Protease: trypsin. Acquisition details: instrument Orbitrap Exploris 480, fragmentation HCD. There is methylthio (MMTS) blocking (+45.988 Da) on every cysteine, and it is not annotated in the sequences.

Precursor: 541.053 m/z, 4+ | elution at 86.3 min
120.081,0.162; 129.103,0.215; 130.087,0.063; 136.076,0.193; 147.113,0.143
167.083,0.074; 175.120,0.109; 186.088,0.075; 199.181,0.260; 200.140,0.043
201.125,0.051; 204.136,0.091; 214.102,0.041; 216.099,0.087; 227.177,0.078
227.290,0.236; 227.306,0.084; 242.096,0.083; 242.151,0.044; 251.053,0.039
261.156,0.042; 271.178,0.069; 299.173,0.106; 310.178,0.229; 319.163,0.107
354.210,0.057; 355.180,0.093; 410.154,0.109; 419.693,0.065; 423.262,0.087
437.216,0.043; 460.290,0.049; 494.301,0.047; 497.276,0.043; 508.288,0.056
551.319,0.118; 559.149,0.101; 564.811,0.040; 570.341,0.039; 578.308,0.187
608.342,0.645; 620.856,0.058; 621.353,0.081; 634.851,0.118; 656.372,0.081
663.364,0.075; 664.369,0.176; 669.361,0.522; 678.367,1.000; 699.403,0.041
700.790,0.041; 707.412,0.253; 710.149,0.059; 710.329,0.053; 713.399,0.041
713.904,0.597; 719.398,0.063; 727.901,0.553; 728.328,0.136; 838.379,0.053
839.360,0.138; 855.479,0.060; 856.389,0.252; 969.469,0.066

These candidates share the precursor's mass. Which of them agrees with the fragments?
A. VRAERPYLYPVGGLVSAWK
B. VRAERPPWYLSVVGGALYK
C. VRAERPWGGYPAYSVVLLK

Which one? B, VRAERPPWYLSVVGGALYK.

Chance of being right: 0.98
Interpreted peaks:
- 120.081: b(2)-NH3++
- 129.103: y(1)-H2O
- 130.087: y(1)-NH3
- 136.076: immonium Y
- 147.113: y(1)
- 186.088: int. GGA
- 201.125: int. LS
- 242.151: int. GAL
- 299.173: int. GGAL
- 310.178: y(2)
- 354.210: y(7)++
- 423.262: y(3)
- 494.301: y(4)
- 551.319: y(5)
- 578.308: b(9)++
- 608.342: y(6)
- 634.851: b(10)++
- 669.361: b(11)-H2O++
- 678.367: b(11)++
- 707.412: y(7)
- 727.901: b(12)++